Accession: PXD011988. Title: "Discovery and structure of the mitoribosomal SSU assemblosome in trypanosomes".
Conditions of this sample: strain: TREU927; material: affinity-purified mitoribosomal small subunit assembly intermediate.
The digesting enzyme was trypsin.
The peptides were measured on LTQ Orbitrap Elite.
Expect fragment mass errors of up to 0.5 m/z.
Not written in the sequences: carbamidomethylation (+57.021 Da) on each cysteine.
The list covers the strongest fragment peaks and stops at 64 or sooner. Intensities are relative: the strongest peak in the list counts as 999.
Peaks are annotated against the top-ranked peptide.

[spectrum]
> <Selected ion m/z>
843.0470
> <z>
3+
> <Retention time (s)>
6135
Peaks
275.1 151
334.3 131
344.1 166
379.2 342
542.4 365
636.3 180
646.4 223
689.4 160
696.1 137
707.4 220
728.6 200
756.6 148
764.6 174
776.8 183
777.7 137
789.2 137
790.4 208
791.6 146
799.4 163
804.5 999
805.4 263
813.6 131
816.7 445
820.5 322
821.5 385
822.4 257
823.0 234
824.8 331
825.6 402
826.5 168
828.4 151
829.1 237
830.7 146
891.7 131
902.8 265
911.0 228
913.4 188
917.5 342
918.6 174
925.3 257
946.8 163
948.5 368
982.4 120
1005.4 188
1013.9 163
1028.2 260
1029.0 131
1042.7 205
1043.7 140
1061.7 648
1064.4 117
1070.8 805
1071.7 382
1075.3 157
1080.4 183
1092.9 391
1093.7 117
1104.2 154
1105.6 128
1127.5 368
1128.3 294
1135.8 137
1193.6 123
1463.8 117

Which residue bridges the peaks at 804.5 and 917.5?
For a gap of 113.0, the match is leucine or isoleucine (L/I), with residue mass 113.1.

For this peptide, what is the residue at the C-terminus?
Arginine (R)

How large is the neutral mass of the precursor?
From (m/z − 1.00728) × 3 we get 2526.119 Da.

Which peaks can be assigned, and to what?
y3 at 379.2, y4 at 542.4, y5 at 689.4, y6 at 804.5, y7 at 917.5, y9 at 1193.6, y13²⁺ at 790.4, y16²⁺ at 946.8, y17²⁺ at 1028.2, y18²⁺ at 1092.9, b5 at 636.3, b6 at 707.4, b7 at 820.5, b8 at 948.5, b9 at 1061.7, b13 at 1463.8, b18²⁺ at 1075.3, y15²⁺ or b16-H2O²⁺ at 911.0, y6 isotope at 805.4, y7 isotope at 918.6

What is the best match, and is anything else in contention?
DEVEYALQLSADEFLDM[Oxidation]YGFR 99%

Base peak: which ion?
The peak at m/z 804.5 is assigned to y6, which represents the last 6 residues (DMYGFR), charge 1+.

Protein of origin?
Rhodanese domain-containing protein (Tb06.30P15.560, Q586G5), residues 106 to 126.

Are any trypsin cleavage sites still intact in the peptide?
None present.